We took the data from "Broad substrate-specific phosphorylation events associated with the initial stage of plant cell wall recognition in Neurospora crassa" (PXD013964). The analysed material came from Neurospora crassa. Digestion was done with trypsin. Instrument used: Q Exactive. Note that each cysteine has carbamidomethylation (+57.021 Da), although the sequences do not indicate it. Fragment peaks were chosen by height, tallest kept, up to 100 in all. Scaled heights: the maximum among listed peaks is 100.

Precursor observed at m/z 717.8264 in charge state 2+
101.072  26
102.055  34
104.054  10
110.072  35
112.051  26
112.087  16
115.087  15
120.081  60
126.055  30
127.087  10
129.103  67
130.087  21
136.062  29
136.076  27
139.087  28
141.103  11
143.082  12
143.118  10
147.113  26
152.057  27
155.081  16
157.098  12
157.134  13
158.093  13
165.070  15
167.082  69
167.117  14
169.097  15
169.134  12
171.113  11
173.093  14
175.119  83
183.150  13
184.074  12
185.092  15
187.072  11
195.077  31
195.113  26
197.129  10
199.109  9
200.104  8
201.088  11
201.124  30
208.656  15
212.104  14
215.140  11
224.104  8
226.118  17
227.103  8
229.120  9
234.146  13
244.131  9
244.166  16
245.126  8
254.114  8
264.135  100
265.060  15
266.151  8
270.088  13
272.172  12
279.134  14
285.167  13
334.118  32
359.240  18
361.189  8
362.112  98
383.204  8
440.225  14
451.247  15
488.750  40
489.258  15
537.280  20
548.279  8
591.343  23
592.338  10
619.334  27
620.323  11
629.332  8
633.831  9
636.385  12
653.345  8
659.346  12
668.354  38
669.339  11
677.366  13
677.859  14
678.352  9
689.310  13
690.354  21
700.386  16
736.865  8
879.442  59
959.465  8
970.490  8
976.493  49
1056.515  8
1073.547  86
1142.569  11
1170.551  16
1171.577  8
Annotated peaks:
* 175.12 = y1
* 359.24 = y3
* 879.44 = y7
* 440.23 = y7²⁺
* 976.49 = y8
* 488.75 = y8²⁺
* 1073.55 = y9
* 537.28 = y9²⁺
* 195.11 = b2
* 362.11 = b3
* 158.09 = y1-NH3
* 959.47 = y8-NH3
* 1056.52 = y9-NH3
* 1142.57 = y10-H3PO4
* 264.14 = b3-H3PO4
* 361.19 = b4-H3PO4
* 167.12 = a2
* 334.12 = a3
* 102.06 = E immonium
* 104.05 = M immonium
* 112.09 = R-NH3 immonium
* 136.08 = Y immonium
Candidate: PPS[Phospho]PPPYMEAIR
Confidence: confident
Calculated monoisotopic mass: 1433.6414 Da | Explained intensity: 37% | Protein match: MFS monocarboxylate transporter (NCU05045, Q7RX43) | Protein positions: 2-13 | Species: Neurospora crassa | Neutral mass: 1433.638 Da